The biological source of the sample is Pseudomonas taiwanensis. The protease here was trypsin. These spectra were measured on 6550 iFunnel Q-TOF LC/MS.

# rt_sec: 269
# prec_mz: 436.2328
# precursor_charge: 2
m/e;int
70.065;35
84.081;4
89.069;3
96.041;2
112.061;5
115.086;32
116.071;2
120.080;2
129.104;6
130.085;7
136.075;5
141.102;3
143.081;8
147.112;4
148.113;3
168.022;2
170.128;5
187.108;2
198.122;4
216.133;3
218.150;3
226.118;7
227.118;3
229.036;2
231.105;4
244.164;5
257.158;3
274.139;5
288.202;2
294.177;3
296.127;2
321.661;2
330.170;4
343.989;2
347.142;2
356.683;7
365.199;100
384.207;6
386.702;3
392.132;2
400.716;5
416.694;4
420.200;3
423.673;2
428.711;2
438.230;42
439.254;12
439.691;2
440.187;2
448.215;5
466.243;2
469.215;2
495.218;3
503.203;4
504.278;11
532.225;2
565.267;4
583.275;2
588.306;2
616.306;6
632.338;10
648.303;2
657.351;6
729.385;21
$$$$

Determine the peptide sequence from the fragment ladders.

A neutral mass of 870.451 Da follows from the precursor at m/z 436.2328 with charge 2+.

We read the y series from the C-terminus, starting from water plus a proton (19.018):
y1 147.112: +128.094 = K
y2 218.150: +71.038 = A
y 504.278: +286.128 = an unresolved gap
y 632.338: +128.060 = Q
y 729.385: +97.047 = P
From the final y ion to the full peptide (MH+): 142.07 = tentatively A + A

The b-ion series, read from the N-terminus, with a start of 1.007 (one proton):
b2 143.081: +142.074 = tentatively A + A
b 583.275: +440.194 = an unresolved gap
Delta (MH+ - H2O - last b): 270.17 = an unresolved gap

The complement of y 504.278 lies 215.09 from b 583.275: a gap that could be N + T, or Q + S
The complement of y 218.150 lies 71.04 from b 583.275: A

These steps get as far as [142.074]PQ[215.09]AAK, leaving the gaps open.

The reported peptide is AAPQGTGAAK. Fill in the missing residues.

142.074 = AA (calculated 142.074)
215.09 = GTG (calculated 215.091)
The peptide's calculated mass is 870.456 Da.

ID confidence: almost certain
Peak identities: 70.065 [imm. P], 84.081 [imm. K-17], 115.086 [a(2)], 130.085 [y(1)-17], 143.081 [b(2)], 147.112 [y(1)], 198.122 [internal PQ-28], 218.150 [y(2)], 226.118 [internal PQ], 356.683 [y(8)-17(2+)], 365.199 [y(8)(2+)], 400.716 [y(9)(2+)], 504.278 [y(6)], 565.267 [b(7)-18], 583.275 [b(7)], 632.338 [y(7)], 729.385 [y(8)]